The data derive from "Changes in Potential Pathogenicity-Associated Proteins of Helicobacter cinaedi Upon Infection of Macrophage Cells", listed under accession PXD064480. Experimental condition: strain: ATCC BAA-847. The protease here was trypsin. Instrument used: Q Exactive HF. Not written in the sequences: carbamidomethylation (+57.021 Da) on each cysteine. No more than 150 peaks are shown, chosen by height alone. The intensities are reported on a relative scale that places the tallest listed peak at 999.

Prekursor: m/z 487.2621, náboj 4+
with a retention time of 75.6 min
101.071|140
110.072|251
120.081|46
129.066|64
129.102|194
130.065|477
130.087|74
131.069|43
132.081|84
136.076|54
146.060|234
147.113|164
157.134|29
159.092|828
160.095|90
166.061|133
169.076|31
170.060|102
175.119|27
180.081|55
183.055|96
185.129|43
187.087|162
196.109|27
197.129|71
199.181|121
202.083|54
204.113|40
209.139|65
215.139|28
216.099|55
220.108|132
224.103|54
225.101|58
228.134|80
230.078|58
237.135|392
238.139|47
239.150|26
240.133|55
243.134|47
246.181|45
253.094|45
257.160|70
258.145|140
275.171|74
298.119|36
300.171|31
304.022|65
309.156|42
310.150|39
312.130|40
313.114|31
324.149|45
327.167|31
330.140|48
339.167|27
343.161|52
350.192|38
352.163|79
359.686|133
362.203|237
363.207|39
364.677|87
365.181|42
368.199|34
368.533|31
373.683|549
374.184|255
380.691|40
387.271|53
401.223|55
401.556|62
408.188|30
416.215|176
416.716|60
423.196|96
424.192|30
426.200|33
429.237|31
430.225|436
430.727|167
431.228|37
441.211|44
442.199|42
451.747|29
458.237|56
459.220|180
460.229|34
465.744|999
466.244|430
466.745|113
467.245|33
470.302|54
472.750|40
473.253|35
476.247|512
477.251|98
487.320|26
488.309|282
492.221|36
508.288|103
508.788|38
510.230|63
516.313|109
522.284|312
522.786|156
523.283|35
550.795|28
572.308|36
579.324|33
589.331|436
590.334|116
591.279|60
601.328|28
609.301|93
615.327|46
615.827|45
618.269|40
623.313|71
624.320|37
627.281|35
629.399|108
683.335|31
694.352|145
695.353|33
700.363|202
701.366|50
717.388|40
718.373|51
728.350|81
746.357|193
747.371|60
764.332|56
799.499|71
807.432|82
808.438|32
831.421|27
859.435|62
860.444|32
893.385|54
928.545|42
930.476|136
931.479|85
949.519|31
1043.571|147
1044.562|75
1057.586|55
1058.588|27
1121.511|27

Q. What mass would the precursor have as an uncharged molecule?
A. M = (m/z − 1.00728) × 4 = 1945.019 Da.

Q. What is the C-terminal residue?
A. Lysine, i.e. K.

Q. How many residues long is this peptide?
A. Peptide length = 17 residues.

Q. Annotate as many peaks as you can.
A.
147.113 → y1 +K
275.171 → y2 +Q
362.203 → y3 +S
476.247 → y4 +N
589.331 → y5 +I
717.388 → y6 +Q
237.135 → b2 +VH
352.163 → b3 +D
423.196 → b4 +A
609.301 → b6 +VS
746.357 → b7 +H
373.683 → b7^2+
859.435 → b8 +I
430.225 → b8^2+
930.476 → b9 +A
465.744 → b9^2+
1043.571 → b10 +L
522.284 → b10^2+
615.327 → b11^2+ +W
129.102 → y1-H2O
130.087 → y1-NH3
257.160 → y2-H2O
258.145 → y2-NH3
458.237 → y4-H2O
459.220 → y4-NH3
572.308 → y5-NH3
700.363 → y6-NH3
350.192 → y6-H2O^2+
728.350 → b7-H2O
364.677 → b7-H2O^2+
209.139 → a2
157.134 → int(IA-CO)
185.129 → int(IA)
202.083 → int(NS)
216.099 → int(SQ)
228.134 → int(IN)
253.094 → int(HD)
300.171 → int(LW)
312.130 → int(NSQ-H2O)
330.140 → int(NSQ)
101.071 → imm Q
110.072 → imm H
159.092 → imm W
160.095 → imm W isotope
238.139 → b2 isotope
363.207 → y3 isotope
365.181 → b7-H2O^2+ isotope
374.184 → b7^2+ isotope
430.727 → b8^2+ isotope
431.228 → b8^2+ 2nd isotope
466.244 → b9^2+ isotope
466.745 → b9^2+ 2nd isotope
467.245 → b9^2+ 3rd isotope
477.251 → y4 isotope
522.786 → b10^2+ isotope
523.283 → b10^2+ 2nd isotope
590.334 → y5 isotope
615.827 → b11^2+ isotope
701.366 → y6-NH3 isotope
860.444 → b8 isotope
931.479 → b9 isotope

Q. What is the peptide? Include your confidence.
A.
1) VHDAVSHIALWQINSQK 99%

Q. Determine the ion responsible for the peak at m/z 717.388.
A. For m/z 717.388, the assignment is y6: the last 6 residues (QINSQK), charge 1+.